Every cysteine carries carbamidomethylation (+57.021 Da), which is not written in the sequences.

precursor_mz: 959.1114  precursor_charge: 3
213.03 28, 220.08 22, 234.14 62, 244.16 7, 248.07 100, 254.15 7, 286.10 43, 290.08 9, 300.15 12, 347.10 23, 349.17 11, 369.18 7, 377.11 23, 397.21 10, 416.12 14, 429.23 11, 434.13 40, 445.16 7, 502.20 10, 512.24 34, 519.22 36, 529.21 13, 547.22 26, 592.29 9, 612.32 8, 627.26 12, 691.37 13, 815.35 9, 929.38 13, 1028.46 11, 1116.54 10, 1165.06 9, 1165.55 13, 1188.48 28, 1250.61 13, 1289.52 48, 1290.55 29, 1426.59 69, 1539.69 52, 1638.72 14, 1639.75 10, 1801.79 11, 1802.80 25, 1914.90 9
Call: SCEGLVDSLLYVIHTCVNTSDYDSK
Certainty: very high
Molecular formula: C122H191N31O45S2 | Calculated monoisotopic mass: 2874.3052 Da | Precursor error: +2.5 ppm | Intensity explained: 76% | Taxon: Mus musculus | Measured neutral mass: 2874.312 Da
Annotated peaks:
213.03 28 ?, 220.08 22 a_2, 234.14 62 y_2, 244.16 7 ?, 248.07 100 b_2, 254.15 7 ?, 286.10 43 ?, 290.08 9 CE internal, 300.15 12 EGL internal, 347.10 23 CEG internal, 349.17 11 y_3, 369.18 7 ?, 377.11 23 b_3, 397.21 10 ?, 416.12 14 b_4-18, 429.23 11 DSLL internal, 434.13 40 b_4, 445.16 7 ?, 502.20 10 ?, 512.24 34 y_4, 519.22 36 a_5, 529.21 13 b_5-18, 547.22 26 b_5, 592.29 9 ?, 612.32 8 ?, 627.26 12 y_5, 691.37 13 ?, 815.35 9 y_7, 929.38 13 y_8, 1028.46 11 y_9, 1116.54 10 b_20-17^2, 1165.06 9 y_20^2, 1165.55 13 ?, 1188.48 28 y_10, 1250.61 13 ?, 1289.52 48 y_11, 1290.55 29 ?, 1426.59 69 y_12, 1539.69 52 y_13, 1638.72 14 y_14, 1639.75 10 ?, 1801.79 11 y_15, 1802.80 25 ?, 1914.90 9 y_16

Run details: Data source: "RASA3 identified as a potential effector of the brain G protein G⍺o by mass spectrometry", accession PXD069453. Organism of origin: Mus musculus. Recorded for this sample: material: whole brain lysate immunoprecipitate; treatment: anti-Gαo IP, GTPγS; dose: 100 µM nucleotide; extract: gel plug in-gel tryptic digest. Peptides were produced with trypsin as the protease. Spectrometer: Q Exactive Plus.